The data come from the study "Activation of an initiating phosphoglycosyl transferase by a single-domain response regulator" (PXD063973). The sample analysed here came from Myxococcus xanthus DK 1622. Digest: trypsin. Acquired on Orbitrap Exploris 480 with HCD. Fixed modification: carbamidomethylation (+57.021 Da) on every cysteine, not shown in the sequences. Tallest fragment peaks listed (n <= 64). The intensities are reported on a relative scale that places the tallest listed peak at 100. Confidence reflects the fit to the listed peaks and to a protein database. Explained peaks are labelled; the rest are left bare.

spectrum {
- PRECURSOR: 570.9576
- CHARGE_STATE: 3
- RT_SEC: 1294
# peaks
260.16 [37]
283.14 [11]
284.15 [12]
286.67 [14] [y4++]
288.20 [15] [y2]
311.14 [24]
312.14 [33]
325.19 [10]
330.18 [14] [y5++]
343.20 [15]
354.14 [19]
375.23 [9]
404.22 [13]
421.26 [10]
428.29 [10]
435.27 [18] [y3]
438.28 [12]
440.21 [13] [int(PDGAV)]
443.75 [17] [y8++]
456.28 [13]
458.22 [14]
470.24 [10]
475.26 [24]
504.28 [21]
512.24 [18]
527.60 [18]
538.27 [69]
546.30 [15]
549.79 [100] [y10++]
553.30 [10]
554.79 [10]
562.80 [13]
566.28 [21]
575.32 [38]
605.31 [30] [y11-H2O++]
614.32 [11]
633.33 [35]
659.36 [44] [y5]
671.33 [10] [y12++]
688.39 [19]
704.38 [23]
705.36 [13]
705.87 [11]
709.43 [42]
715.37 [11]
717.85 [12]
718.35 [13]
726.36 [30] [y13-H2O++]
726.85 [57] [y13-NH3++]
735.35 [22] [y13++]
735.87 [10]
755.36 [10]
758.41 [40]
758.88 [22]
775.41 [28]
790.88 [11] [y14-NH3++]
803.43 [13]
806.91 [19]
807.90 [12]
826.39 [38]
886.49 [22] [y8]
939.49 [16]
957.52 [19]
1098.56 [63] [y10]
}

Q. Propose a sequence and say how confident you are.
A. LQQNEPDGAVSHFLR
Confidence: 99%
Probably co-isolated: HGLLKDEDDLAESLR, charge 3, m/z 570.96; its peaks: y3 (375.23) | b4 (421.26) | y4 (504.28) | y5 (575.32) | y7 (803.43)